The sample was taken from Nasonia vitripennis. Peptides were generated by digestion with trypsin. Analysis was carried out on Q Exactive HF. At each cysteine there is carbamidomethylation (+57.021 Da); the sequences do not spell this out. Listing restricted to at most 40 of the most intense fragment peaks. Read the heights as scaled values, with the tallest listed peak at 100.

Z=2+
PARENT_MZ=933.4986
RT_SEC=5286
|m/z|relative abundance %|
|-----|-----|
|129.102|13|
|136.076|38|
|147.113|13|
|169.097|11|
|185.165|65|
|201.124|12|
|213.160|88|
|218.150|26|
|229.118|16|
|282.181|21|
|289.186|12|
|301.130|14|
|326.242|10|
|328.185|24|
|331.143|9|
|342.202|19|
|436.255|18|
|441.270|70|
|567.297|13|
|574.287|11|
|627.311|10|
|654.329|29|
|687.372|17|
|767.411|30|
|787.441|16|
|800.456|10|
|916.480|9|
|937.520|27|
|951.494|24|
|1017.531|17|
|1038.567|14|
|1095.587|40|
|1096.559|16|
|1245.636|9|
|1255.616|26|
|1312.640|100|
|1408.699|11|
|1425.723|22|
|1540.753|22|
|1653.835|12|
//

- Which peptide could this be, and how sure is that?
  IVLDIGCGTGILSMFAAK
Confidence: 0.99

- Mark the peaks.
  129.102 y1-H2O | 147.113 y1 | 185.165 a2 | 201.124 y2-NH3 | 213.160 b2 | 218.150 y2 | 229.118 internal-LD | 289.186 y3 | 326.242 b3 | 328.185 internal-VLD | 331.143 internal-IGC | 342.202 internal-LDI | 436.255 y4 | 441.270 b4 | 567.297 y5 | 654.329 y6 | 767.411 y7 | 937.520 y9 | 1038.567 y10 | 1095.587 y11 | 1255.616 y12 | 1312.640 y13 | 1408.699 y14-NH3 | 1425.723 y14 | 1540.753 y15 | 1653.835 y16

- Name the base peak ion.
  It is y13 at m/z 1312.640: the last 13 residues (GCGTGILSMFAAK), charge 1+.

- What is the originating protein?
  type I protein arginine methyltransferase (A0A7M7M1N1), residues 102 to 119 (other genes whose proteins hold it: 2).